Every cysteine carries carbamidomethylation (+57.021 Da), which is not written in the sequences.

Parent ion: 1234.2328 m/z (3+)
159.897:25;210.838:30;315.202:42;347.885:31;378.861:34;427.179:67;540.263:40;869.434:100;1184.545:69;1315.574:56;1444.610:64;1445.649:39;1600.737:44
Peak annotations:
- 315.202: y(3)
- 427.179: PAEE internal
- 540.263: PAEEL internal
- 869.434: y(8)
- 1184.545: y(11)
- 1315.574: y(12)
- 1444.610: y(13)
- 1600.737: b(15)-H2O
Candidates, best first:
1. TEEQKTEVEETAGSVPAEELVEMDAEPQEAEPAK (60%)
2. other (40%)
Neutral mass: 3699.677 Da

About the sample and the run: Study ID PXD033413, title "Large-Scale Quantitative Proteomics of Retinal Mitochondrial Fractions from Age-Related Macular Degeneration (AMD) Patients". The sample comes from Homo sapiens. Experimental condition: material: retinal pigment epithelium, organelle-enriched fraction; clinical group: no AMD (Minnesota Grading System stage 1). Digestion of the proteins employed trypsin. Analysis was carried out on Orbitrap Fusion Lumos.